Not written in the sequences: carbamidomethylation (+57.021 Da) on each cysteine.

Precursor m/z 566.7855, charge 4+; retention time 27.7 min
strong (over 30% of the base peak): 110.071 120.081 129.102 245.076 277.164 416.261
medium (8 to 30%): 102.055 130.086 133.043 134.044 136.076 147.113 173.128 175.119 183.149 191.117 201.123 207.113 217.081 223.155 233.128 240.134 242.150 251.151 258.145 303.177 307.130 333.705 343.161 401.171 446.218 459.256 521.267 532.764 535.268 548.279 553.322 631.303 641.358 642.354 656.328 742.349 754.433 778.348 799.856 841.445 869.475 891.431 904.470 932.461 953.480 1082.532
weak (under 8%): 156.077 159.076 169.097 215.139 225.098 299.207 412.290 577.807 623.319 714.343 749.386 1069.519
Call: LSNRLSTCHIEGDDLHIQR
Match probability: 0.99
Formula: C93H154N32O32S; Precursor error: +0.1 ppm; Share of listed intensity explained: 39%; Bond coverage: 11 of 18; Precursor neutral mass: 2263.113 Da; Stretches of unproven order: L1-S2, N3-C8, G12-D13
Peak labels: immonium H 110.071 | y3 416.261 | y4 2+ 277.164 | a2 173.128 | b8 932.461 | y1 175.119 | y4 553.322 | b2 201.123 | y2 303.177 | b9 2+ 535.268 | immonium C(cam) 133.043 | y9 1082.532 | a8 904.470 | y5 2+ 333.705 | y8 953.480 | b11 2+ 656.328 | y9-H2O 2+ 532.764 | b13 2+ 742.349 | immonium E 102.055 | b9 1069.519

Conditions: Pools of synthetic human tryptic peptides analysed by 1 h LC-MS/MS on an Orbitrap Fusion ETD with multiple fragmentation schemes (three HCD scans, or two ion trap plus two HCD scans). Sample conditions: run type: standard. MS/MS fragmentation: HCD. The sample consists of synthetic peptides.